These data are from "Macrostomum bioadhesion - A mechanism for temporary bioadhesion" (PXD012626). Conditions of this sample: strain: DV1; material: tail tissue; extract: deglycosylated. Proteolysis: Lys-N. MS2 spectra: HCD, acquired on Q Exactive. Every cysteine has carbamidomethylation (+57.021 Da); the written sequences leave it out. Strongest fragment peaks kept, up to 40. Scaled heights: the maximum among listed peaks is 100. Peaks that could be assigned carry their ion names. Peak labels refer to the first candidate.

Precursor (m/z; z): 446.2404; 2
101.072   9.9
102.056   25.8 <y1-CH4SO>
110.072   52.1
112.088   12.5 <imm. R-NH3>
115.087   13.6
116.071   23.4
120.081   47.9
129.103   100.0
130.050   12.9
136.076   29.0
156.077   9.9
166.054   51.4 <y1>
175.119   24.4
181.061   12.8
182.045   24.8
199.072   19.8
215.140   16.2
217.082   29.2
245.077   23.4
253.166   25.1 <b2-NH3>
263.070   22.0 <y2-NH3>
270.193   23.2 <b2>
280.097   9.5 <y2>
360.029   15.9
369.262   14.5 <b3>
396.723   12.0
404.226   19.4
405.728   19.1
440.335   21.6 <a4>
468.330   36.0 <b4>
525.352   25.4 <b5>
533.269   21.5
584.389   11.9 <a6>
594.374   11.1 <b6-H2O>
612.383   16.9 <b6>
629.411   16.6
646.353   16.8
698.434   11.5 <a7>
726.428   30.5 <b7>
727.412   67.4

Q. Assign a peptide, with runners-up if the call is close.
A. LRVVGSNM(ox) (confidence 0.99)

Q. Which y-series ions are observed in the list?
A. y1 and y2.